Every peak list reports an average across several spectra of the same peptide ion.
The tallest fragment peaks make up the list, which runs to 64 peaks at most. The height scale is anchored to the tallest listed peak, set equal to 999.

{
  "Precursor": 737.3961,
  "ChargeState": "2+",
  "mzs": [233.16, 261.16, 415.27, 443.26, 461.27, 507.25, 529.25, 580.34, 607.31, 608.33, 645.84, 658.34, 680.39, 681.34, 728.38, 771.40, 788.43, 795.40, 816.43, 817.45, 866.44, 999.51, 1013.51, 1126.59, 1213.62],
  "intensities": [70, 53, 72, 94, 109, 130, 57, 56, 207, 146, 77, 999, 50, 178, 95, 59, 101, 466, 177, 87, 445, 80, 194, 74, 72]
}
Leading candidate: LFSLFAHPAESVR - 0.99
Modified residues: none
Chemical formula: C69H104N18O18
Matched intensity: 86%
Residues whose order the peaks leave open: L1-F2, P8-R13
Annotated peaks: 233.16 [a2], 261.16 [b2], 443.26 [b4-18], 461.27 [b4], 507.25 [y9(2+)], 580.34 [a5], 607.31 [y11(2+)], 608.33 [b5], 658.34 [y6], 728.38 [precursor-18(2+)], 788.43 [a7], 795.40 [y7], 816.43 [b7], 817.45 [b7 iso1], 866.44 [y8], 1013.51 [y9], 1126.59 [y10], 1213.62 [y11]

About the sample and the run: organism=Zea mays. These are CID spectra.